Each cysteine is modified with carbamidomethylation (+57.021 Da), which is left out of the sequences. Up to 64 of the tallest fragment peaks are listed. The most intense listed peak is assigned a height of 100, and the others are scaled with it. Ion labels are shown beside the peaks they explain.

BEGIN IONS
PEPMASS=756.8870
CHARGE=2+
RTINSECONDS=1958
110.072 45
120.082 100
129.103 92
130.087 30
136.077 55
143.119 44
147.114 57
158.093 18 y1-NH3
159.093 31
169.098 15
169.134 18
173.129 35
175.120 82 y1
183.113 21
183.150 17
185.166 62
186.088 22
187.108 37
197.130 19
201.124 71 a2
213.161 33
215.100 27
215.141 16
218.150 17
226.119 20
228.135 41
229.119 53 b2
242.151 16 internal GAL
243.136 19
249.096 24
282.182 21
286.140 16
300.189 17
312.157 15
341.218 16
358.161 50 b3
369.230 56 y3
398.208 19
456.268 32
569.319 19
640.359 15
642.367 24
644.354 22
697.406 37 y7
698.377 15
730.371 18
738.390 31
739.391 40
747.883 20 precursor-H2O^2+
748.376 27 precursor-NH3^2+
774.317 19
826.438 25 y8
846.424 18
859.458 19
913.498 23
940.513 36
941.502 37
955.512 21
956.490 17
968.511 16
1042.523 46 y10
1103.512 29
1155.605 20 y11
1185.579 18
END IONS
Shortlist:
1) DLELSEEGALSPPR: 99%
Modified residues: none
Error: +8.4 ppm
Backbone bonds with an ion: 7 of 13
Protein's organism: Homo sapiens
Precursor neutral mass: 1511.759 Da
Residues the ladder does not order: D1-L2, S5-E6, G8-S11

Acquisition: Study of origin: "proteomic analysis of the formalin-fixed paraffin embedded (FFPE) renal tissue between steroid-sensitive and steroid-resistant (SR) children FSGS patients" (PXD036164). The sample was obtained from Homo sapiens. Pediatric focal segmental glomerulosclerosis patients were compared by steroid response to find proteins and pathways linked to steroid resistance. Formalin-fixed paraffin-embedded renal biopsies from steroid-sensitive and steroid-resistant patients were profiled by label-free LC-MS/MS proteomics. Recorded for this sample: material: kidney biopsy, formalin-fixed paraffin-embedded; clinical group: focal segmental glomerulosclerosis (children). Proteins were cut into peptides with trypsin. Recorded with HCD fragmentation (instrument: Q Exactive HF).